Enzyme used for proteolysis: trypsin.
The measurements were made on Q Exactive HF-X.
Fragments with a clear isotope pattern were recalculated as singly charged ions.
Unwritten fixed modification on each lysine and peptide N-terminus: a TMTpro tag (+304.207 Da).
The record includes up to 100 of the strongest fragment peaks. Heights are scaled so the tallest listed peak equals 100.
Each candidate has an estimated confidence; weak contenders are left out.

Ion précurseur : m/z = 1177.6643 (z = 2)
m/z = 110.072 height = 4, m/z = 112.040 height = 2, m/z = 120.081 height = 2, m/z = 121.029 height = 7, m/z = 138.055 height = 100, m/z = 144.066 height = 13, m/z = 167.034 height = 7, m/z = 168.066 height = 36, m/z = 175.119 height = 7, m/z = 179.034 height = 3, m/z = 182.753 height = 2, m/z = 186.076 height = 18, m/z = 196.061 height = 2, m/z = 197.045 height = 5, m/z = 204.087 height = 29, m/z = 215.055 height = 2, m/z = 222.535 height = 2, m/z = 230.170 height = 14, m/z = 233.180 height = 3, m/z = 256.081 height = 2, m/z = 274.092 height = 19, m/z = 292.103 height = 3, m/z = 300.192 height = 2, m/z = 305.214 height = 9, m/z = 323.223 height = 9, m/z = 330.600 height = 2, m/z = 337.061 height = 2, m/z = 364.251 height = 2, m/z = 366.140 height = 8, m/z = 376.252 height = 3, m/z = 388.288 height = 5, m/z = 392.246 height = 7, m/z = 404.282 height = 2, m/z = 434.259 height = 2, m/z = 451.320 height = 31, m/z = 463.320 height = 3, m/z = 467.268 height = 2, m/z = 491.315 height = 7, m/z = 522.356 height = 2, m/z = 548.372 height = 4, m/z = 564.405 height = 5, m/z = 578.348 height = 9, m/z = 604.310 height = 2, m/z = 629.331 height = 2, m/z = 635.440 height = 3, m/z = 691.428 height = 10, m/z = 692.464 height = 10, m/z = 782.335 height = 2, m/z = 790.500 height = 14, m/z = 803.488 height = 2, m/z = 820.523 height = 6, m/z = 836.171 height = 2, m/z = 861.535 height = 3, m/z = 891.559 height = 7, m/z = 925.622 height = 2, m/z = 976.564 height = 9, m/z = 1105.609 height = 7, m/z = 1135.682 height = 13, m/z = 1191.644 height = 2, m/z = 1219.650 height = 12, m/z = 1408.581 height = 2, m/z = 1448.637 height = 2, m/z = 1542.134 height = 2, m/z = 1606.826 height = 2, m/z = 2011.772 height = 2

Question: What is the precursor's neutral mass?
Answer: Result 2353.314 Da; calc: (m/z − 1.00728) × 2.

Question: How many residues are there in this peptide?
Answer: Length: 17 residues.

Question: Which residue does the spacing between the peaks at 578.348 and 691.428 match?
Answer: Between the peaks lies a gap of 113.080, matching leucine or isoleucine (L/I), for which the residue mass is 113.084.

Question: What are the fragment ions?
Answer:
120.081: immonium F
300.192: internal-VSL
305.214: intact tag
364.251: a1
392.246: b1
451.320: y1
463.320: a2
491.315: b2
564.405: y2
578.348: b3
635.440: y3
691.428: b4
692.464: y4
790.500: b5
803.488: y5-NH3
820.523: y5
861.535: b6
891.559: y6
976.564: b7
1105.609: b8
1135.682: y8
1219.650: b9

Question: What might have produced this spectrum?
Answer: {"SVSLVADENPFAQGALK": "99%"}

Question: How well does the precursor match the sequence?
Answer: Error +0.1 ppm vs. calculated m/z 1177.6642.

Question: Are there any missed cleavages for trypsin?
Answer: No missed cleavages.

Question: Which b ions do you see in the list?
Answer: b1, b2, b3, b4, b5, b6, b7, b8 and b9.